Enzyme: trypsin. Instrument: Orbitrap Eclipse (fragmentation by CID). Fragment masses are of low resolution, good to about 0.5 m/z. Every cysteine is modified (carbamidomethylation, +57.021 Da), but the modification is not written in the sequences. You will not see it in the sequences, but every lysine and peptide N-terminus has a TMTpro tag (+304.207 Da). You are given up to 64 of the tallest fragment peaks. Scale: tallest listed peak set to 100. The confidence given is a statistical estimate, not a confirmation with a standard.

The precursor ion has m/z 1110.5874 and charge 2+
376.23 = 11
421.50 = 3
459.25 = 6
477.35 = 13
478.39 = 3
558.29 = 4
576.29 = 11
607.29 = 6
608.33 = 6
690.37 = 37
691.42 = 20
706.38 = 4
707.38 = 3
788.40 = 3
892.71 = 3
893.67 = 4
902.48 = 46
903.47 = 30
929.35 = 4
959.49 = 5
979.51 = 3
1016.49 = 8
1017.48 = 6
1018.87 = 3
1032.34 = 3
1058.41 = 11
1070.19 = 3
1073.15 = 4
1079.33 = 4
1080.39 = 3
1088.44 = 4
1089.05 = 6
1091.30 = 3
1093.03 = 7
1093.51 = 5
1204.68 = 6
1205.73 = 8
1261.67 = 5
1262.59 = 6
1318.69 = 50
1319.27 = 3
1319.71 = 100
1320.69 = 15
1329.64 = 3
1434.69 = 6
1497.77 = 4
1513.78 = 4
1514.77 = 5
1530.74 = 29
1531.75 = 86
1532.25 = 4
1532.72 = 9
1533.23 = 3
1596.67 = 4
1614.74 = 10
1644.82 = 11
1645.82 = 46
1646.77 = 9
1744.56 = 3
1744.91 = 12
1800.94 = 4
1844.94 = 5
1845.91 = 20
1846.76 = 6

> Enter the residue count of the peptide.
Peptide length = 18 residues.

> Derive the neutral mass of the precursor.
2219.160 Da, the result of (m/z minus 1.00728) times 2.

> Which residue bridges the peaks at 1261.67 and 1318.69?
The residue mass of glycine (G) is 57.02, which matches the gap of 57.02.

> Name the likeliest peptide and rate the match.
ATVNPDGGPQSSVVWFVR
Chance of being right: 99%

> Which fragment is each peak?
b1+ 376.23, b2-H2O+ 459.25, b2+ 477.35, b2+ isotope 478.39, b3-H2O+ 558.29, b3+ 576.29, y4+ 607.29, b4+ 690.37, b4+ isotope 691.42, y5+ 706.38, y6-NH3+ 788.40, b6+ 902.48, b6+ isotope 903.47, b7+ 959.49, y8+ 979.51, b8+ 1016.49, b8+ isotope 1017.48, y10+ 1204.68, y11+ 1261.67, y12+ 1318.69, b13-NH3+ 1497.77, y14-NH3+ 1513.78, b13+ 1514.77, y14+ 1530.74, y15+ 1644.82, y17+ 1844.94

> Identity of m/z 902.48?
The signal at m/z 902.48 is annotated b6+: the first 6 residues (ATVNPD), charge 1+.

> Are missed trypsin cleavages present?
The peptide contains none.

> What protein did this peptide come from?
Putative oxidoreductase (KY5_6139, A0A291QI11), residues 24 to 41.